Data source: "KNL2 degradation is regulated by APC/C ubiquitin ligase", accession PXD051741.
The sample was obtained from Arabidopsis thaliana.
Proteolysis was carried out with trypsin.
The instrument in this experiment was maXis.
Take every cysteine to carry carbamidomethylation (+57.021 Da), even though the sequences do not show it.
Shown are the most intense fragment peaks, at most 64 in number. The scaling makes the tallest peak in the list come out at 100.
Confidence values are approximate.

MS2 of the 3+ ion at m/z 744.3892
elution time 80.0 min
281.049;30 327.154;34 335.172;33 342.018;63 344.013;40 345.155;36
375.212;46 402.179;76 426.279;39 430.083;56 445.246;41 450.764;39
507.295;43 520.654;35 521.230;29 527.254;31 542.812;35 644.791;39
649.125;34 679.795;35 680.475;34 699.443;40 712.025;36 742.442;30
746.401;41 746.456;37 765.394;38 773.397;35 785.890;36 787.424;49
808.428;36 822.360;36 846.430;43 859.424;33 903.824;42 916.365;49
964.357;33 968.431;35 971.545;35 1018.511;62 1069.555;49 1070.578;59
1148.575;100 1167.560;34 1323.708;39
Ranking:
1. PVLVESMFDEIALTLHNFR (prob. 0.65)
2. something unlisted (prob. 0.35)
Neutral mass: 2230.146 Da
Matched peaks: {"335.17": "y5-NH3++", "450.76": "y7++", "542.81": "y9++", "787.42": "y6+", "971.55": "y8+", "1018.51": "b9+"}